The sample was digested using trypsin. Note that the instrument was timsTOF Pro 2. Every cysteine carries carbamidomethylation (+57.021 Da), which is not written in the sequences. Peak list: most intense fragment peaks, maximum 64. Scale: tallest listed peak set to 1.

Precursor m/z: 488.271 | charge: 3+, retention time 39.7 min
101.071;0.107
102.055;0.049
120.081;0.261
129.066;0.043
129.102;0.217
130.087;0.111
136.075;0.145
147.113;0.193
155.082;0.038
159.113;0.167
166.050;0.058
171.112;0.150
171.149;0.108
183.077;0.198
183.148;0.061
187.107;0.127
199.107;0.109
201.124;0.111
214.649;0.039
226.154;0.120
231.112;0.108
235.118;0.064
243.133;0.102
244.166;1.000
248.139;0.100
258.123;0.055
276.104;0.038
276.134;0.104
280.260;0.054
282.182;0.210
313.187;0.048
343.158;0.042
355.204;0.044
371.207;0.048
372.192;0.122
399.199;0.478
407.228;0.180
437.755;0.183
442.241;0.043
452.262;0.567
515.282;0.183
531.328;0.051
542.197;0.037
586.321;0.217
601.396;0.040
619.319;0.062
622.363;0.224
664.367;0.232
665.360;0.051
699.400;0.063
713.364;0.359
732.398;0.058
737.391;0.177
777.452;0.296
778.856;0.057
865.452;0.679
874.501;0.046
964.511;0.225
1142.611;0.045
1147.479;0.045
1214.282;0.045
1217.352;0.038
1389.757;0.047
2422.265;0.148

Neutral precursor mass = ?
1461.791 Da, i.e. (m/z − 1.00728) × 3.

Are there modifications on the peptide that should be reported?
Nope.

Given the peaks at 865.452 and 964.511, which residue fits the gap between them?
For a gap of 99.059, the match is valine (V), with residue mass 99.068.

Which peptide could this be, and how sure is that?
AQLSVVGADGLPHAK
Match confidence: 99%

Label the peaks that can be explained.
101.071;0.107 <immonium Q>
102.055;0.049 <unknown>
120.081;0.261 <unknown>
129.066;0.043 <unknown>
129.102;0.217 <y1-H2O>
130.087;0.111 <y1-NH3>
136.075;0.145 <unknown>
147.113;0.193 <y1>
155.082;0.038 <unknown>
159.113;0.167 <unknown>
166.050;0.058 <unknown>
171.112;0.150 <unknown>
171.149;0.108 <unknown>
183.077;0.198 <b2-NH3>
183.148;0.061 <unknown>
187.107;0.127 <unknown>
199.107;0.109 <unknown>
201.124;0.111 <y2-NH3>
214.649;0.039 <unknown>
226.154;0.120 <unknown>
231.112;0.108 <unknown>
235.118;0.064 <unknown>
243.133;0.102 <unknown>
244.166;1.000 <unknown>
248.139;0.100 <unknown>
258.123;0.055 <unknown>
276.104;0.038 <unknown>
276.134;0.104 <unknown>
280.260;0.054 <unknown>
282.182;0.210 <unknown>
313.187;0.048 <b3>
343.158;0.042 <internal VGAD>
355.204;0.044 <y3>
371.207;0.048 <unknown>
372.192;0.122 <unknown>
399.199;0.478 <unknown>
407.228;0.180 <unknown>
437.755;0.183 <unknown>
442.241;0.043 <unknown>
452.262;0.567 <y4>
515.282;0.183 <unknown>
531.328;0.051 <unknown>
542.197;0.037 <unknown>
586.321;0.217 <unknown>
601.396;0.040 <unknown>
619.319;0.062 <unknown>
622.363;0.224 <y6>
664.367;0.232 <unknown>
665.360;0.051 <unknown>
699.400;0.063 <unknown>
713.364;0.359 <unknown>
732.398;0.058 <unknown>
737.391;0.177 <y7>
777.452;0.296 <unknown>
778.856;0.057 <unknown>
865.452;0.679 <y9>
874.501;0.046 <unknown>
964.511;0.225 <y10>
1142.611;0.045 <unknown>
1147.479;0.045 <unknown>
1214.282;0.045 <unknown>
1217.352;0.038 <unknown>
1389.757;0.047 <unknown>
2422.265;0.148 <unknown>

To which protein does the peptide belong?
Peptidase M20 dimerisation domain-containing protein (GSPATT00008688001, A0CN80), residues 315 to 329.

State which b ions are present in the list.
b3.